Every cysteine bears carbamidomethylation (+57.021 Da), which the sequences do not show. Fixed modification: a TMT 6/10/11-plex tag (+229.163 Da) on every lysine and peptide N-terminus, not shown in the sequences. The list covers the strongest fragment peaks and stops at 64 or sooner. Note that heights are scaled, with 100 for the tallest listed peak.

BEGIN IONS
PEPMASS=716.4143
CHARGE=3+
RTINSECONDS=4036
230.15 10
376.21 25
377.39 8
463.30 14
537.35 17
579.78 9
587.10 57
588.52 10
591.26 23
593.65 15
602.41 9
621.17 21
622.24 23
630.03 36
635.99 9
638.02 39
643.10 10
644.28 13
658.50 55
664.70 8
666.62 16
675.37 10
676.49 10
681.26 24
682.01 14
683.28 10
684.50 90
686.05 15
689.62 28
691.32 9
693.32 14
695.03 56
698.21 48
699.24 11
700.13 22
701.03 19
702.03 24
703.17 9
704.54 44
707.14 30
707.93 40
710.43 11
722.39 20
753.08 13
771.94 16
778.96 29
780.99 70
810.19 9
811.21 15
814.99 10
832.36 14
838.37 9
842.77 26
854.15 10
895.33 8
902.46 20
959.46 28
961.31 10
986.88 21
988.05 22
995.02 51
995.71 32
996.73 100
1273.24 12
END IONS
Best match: NGADEKLEQIQSK
Est. probability: 99%
Could also be: none found
Molecular formula: C84[13C]12H162N21[15N]3O30 | Explained intensity: 35% | Bond coverage: 10 of 12 | Source protein: Activating transcription factor 7-interacting protein 1 (ATF7IP, Q6VMQ6) | Protein's organism: Homo sapiens | Precursor neutral mass: 2146.221 Da | Order taken from the database: G2-A3, E5-K6
Peaks accounted for: 376.21 y1; 377.39 y1 iso1; 463.30 y2; 537.35 b6²⁺; 587.10 b4; 591.26 y3; 593.65 b7²⁺; 658.50 b8²⁺; 698.21 b5-H2O; 699.24 b5-H2O iso1; 704.54 y4; 710.43 precursor-H2O³⁺; 722.39 b9²⁺; 778.96 b10²⁺; 780.99 y9²⁺; 832.36 y5; 838.37 y10²⁺; 842.77 b11²⁺; 902.46 y12²⁺; 961.31 y6

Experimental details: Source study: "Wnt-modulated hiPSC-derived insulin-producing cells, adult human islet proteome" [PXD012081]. The sample was taken from Homo sapiens. Experimental condition: run type: fraction series; material: hiPSC-derived pancreatic endocrine cells and adult pancreatic islets (mixed in TMT pool); extract: basic pH reversed-phase peptide fraction. The proteins had been digested by trypsin. Acquisition details: instrument Orbitrap Fusion, fragmentation CID. Fragment masses are of low resolution, good to about 0.5 m/z.